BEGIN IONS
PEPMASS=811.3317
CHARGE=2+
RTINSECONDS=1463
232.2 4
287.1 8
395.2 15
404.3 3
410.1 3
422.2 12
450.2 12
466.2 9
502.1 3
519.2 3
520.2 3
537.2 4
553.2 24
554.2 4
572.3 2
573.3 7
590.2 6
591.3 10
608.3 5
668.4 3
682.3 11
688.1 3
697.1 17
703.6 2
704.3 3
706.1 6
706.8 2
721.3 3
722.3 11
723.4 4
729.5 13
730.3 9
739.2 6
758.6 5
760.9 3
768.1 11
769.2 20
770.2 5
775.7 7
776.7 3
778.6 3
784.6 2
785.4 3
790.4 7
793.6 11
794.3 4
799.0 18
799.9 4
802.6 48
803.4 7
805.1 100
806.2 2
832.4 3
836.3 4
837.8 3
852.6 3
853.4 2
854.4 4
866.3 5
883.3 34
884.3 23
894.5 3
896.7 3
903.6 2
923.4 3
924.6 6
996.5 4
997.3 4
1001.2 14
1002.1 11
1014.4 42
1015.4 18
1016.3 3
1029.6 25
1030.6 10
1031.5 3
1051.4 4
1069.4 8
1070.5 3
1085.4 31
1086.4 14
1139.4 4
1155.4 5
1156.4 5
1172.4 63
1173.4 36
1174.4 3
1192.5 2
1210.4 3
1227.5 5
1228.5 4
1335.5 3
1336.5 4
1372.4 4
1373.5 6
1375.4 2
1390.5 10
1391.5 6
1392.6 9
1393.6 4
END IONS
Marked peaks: 1172.4 y11, 802.6 precursor-H2O(2+), 1014.4 y9, 1173.4 y11 isotope, 883.3 y8, 1085.4 y10, 553.2 y5, 884.3 y8 isotope, 769.2 y7, 1015.4 y9 isotope, 697.1 y13(2+), 395.2 y3, 1086.4 y10 isotope, 450.2 b4, 422.2 a4, 682.3 y6, 722.3 b7-NH3, 591.3 b6-NH3, 1390.5 b13, 466.2 y4, 1392.6 y13, 1069.4 b10, 287.1 b3, 1391.5 b13 isotope, 1373.5 b13-NH3, 590.2 b6-H2O, 739.2 b7, 770.2 y7 isotope, 1156.4 b11, 1227.5 b12, 866.3 y8-NH3, 1155.4 y11-NH3, 608.3 b6, 836.3 b8-NH3, 997.3 y9-NH3, 1372.4 b13-H2O, 232.2 y2, 723.4 b7-NH3 isotope, 554.2 y5 isotope, 1228.5 b12 isotope, 996.5 y9-H2O, 1139.4 b11-NH3, 537.2 b5, 1393.6 y13 isotope, 1210.4 b12-NH3, 721.3 b7-H2O, 520.2 b5-NH3, 923.4 b9-NH3, 1335.5 y12, 1070.5 b10 isotope, 519.2 b5-H2O
Best hit: NDGYSAMNSESAYGR
Conf.: 99%
Lower-ranked matches: n/a
Molecular formula: C65H96N20O27S
Monoisotopic mass: 1620.6474 Da
Error: +0.9 ppm
Intensity explained: 63%
Cleavages seen: 12 of 14
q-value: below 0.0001
Precursor neutral mass: 1620.649 Da
Residues whose order the peaks leave open: N1-D2, G14-R15

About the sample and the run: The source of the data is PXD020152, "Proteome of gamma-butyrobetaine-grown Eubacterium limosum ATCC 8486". Taxon: Eubacterium limosum. Sample details: strain: ATCC 8486; genome: CP019962.1; material: cells; treatment: gamma-butyrobetaine as growth substrate; dose: 50 mM; medium: defined anaerobic low salt medium. Digested with trypsin. MS/MS acquired on Orbitrap Fusion. Fragments were measured at unit resolution, so match them within 0.5 m/z.